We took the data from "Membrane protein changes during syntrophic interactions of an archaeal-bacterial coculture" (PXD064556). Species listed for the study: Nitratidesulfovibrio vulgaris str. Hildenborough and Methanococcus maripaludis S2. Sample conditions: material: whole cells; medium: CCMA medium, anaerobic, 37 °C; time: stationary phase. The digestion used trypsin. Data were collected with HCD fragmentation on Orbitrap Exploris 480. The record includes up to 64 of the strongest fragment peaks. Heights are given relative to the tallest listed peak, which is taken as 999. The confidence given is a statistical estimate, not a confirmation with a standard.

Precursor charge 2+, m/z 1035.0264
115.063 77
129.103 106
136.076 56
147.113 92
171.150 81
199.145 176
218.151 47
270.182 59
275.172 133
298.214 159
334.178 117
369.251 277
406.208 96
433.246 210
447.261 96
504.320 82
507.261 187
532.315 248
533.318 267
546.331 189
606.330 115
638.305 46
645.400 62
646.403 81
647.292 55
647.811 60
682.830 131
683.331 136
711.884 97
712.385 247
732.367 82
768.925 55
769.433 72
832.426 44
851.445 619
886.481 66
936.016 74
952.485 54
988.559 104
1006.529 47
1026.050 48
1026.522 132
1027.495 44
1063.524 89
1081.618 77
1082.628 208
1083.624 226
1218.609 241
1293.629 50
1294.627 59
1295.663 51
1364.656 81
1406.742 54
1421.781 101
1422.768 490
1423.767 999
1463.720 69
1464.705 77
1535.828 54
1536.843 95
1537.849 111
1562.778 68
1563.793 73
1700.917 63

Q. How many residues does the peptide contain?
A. It has 19 residues.

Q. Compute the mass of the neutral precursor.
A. Using (m/z − 1.00728) × 2, the mass is 2068.038 Da.

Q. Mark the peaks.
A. 147.11 (y1) | 218.15 (y2) | 275.17 (y3) | 507.26 (y5) | 606.33 (y6) | 1006.53 (y10) | 1218.61 (y12) | 851.45 (b7) | 1063.52 (b9) | 1364.66 (b12) | 682.83 (b12++) | 1463.72 (b13) | 732.37 (b13++) | 1562.78 (b14) | 832.43 (b15++) | 129.10 (y1-H2O) | 638.31 (b11-H2O++) | 1026.52 (p-NH3++) | 270.18 (internal AVV) | 433.25 (internal GVYL) | 136.08 (imm(Y)) | 683.33 (b12++ isotope) | 1563.79 (b14 isotope)

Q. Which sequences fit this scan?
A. RFGVYLDPDTEAVVTMGAK (near certain, 99%)
Likely also present: VVVAYIPNEPPRWPSLTK, charge 2, m/z 1033.58; its peaks: 199.15 (b2) | 298.21 (b3) | 369.25 (b4) | 532.32 (b5) | 645.40 (b6) | 1081.62 (y9)